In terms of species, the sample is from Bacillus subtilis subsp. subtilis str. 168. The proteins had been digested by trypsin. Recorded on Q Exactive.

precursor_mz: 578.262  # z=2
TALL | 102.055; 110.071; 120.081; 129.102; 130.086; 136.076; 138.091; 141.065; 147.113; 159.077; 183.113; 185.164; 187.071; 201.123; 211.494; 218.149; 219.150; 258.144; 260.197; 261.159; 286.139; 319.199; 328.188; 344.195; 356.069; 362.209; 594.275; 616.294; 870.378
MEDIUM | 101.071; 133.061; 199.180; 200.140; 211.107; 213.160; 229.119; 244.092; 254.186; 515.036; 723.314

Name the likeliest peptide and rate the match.
1) GEVFEGMMQK, 99%

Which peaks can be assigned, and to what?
[(187.071, "b2"), (147.113, "y1"), (129.102, "y1-H2O"), (120.081, "F immonium"), (130.086, "y1-NH3"), (159.077, "a2"), (870.378, "y7"), (286.139, "b3"), (594.275, "y5"), (102.055, "E immonium"), (258.144, "a3"), (723.314, "y6"), (101.071, "Q immonium")]

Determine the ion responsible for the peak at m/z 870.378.
That peak, m/z 870.378, is y7: the last 7 residues (FEGMMQK), charge 1+.